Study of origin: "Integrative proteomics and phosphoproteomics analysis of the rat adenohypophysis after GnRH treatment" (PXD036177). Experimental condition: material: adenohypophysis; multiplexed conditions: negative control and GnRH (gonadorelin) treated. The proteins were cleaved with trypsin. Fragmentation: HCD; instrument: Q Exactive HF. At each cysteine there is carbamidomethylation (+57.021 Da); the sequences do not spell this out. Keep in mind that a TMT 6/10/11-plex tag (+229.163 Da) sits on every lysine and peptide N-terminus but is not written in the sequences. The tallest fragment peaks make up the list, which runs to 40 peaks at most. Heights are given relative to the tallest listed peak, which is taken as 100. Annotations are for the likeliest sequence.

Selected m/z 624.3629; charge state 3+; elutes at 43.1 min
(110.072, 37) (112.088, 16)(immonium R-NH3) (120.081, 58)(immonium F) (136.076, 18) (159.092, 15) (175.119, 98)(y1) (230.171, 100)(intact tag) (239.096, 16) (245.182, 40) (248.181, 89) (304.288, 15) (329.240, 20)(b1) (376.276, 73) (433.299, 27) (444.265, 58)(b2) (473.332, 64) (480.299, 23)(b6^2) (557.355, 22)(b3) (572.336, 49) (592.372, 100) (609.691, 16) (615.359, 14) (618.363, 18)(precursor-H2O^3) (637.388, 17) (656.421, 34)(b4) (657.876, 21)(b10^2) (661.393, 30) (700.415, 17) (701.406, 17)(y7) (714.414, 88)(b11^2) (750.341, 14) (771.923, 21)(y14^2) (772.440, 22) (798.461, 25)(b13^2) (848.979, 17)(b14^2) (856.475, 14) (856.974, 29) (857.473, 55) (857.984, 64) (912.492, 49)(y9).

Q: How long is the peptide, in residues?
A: 15 residues long.

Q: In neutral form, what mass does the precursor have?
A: The neutral mass is 1870.067 Da, from (m/z − 1.00728) × 3.

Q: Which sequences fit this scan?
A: VDLVFRPNSGLPATR [very high, 99%]

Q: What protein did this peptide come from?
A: Alpha-2-macroglobulin (A2m, P06238), residues 571 to 585; it is shared, with other genes numbering 1.

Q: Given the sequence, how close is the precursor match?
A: The deviation from the calculated m/z of 624.3615 is +2.2 ppm.

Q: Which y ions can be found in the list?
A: y1, y7, y9 and y14.

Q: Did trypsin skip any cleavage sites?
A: No missed cleavages.